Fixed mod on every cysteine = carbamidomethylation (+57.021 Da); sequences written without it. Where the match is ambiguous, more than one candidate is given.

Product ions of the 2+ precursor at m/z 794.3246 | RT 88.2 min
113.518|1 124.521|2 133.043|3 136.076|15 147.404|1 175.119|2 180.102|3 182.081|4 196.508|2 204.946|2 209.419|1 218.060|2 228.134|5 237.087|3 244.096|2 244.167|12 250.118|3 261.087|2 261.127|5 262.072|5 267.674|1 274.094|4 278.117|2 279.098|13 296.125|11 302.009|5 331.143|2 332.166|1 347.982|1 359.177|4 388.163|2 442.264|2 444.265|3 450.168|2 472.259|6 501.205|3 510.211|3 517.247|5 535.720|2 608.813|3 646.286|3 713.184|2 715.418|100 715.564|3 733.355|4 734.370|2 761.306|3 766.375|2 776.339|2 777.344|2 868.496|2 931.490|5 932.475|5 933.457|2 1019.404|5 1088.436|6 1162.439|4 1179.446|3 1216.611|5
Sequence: LM(ox)AGQEDSNGCINY (confidence 0.99)
Modifications: oxidation on M2; Elemental formula: C63H98N18O26S2; Theoretical neutral mass: 1586.6341 Da; Mass error: +0.3 ppm; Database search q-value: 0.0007; Neutral mass: 1586.635 Da; Specificity: one end was not made by the enzyme
Assigned peaks:
imm(C(cam))	133.043
imm(Y)	136.076
y1	182.081
b2	261.127
y2-NH3	279.098
y2	296.125
internal GCI	331.143
b3	332.166
internal CIN	388.163
b5	517.247
b6	646.286
b7	761.306
b10	1019.404
b11	1179.446

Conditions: The sample originates from Homo sapiens. Left ventricular myocardial biopsies from patients with aortic valve stenosis, mitral valve regurgitation and healthy donor hearts were profiled by label-free proteomics to find disease- and sex-specific protein changes. Individual samples were measured on an Orbitrap Fusion, and a pooled reference peptide mix from all groups was measured on a Q Exactive HF-X. Experimental condition: run type: pooled QC; method: Q Exactive HF-X, label-free data-dependent acquisition, unfractionated. Digested with trypsin. Ion dissociation was performed by HCD.